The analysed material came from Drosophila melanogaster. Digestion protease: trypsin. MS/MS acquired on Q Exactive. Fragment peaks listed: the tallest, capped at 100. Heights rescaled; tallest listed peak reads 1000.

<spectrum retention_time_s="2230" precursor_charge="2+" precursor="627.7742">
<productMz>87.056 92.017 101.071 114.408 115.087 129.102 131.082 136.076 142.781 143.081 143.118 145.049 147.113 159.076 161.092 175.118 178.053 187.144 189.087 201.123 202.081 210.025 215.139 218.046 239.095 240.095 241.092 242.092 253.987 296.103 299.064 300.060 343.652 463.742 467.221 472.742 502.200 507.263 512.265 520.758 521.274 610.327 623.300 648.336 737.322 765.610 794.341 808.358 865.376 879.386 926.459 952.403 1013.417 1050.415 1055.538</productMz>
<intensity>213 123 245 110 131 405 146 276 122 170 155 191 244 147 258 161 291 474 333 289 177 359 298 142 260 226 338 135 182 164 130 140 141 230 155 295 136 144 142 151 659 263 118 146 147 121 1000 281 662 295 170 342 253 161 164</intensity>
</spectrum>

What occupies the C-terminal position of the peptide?
The residue is arginine (R).

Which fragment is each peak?
175.118 = y1; 507.263 = y4; 737.322 = y6; 794.341 = y7; 865.376 = y8; 952.403 = y9; 189.087 = b2; 161.092 = a2; 87.056 = Imm-N

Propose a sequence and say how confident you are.
STNSAGDDFNAR, probability 90%

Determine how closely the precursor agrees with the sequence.
The error is +5.2 ppm relative to the theoretical m/z of 627.7709.

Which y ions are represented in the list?
y1, y4, y6, y7, y8 and y9.

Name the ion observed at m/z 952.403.
m/z 952.403 represents y9, namely the last 9 residues (SAGDDFNAR), charge 1+.